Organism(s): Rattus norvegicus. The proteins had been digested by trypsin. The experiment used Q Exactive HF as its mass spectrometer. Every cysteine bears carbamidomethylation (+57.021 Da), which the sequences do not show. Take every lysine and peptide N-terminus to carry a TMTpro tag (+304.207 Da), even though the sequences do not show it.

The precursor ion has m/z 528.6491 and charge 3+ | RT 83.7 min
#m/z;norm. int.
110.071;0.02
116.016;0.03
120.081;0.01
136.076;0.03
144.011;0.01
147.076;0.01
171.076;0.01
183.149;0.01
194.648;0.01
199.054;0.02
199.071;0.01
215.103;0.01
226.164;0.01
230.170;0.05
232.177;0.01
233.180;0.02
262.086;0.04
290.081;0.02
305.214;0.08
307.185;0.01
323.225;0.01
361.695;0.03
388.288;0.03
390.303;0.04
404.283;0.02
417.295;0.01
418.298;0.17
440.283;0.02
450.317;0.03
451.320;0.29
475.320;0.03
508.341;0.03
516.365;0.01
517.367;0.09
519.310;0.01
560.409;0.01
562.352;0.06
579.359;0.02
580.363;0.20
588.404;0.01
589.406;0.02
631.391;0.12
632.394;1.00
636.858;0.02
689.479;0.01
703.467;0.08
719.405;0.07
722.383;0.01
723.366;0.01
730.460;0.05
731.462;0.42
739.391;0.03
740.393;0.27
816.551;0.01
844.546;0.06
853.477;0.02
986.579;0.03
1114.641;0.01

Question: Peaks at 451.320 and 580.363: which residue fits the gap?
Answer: The difference is 129.043, which corresponds to glutamate (E), residue mass 129.043.

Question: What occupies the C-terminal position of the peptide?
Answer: Lysine (K)

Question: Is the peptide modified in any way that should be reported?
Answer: No.

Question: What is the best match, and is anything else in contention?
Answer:
1. LVDVICEK - 0.99

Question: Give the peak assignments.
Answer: 451.320 -> y1, 226.164 -> y1^2, 580.363 -> y2, 740.393 -> y3, 853.477 -> y4, 418.298 -> b1, 517.367 -> b2, 632.394 -> b3, 731.462 -> b4, 844.546 -> b5, 562.352 -> y2-18, 722.383 -> y3-18, 723.366 -> y3-17, 361.695 -> y3-18^2, 390.303 -> a1, 703.467 -> a4, 816.551 -> a5, 215.103 -> int VD, 262.086 -> int CE-28, 290.081 -> int CE, 305.214 -> intact tag

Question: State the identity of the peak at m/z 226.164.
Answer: What appears at m/z 226.164 is y1^2, namely the last residue (K), charge 2+.

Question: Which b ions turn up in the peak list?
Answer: b1, b2, b3, b4 and b5.

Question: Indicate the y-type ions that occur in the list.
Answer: y1, y2, y3 and y4.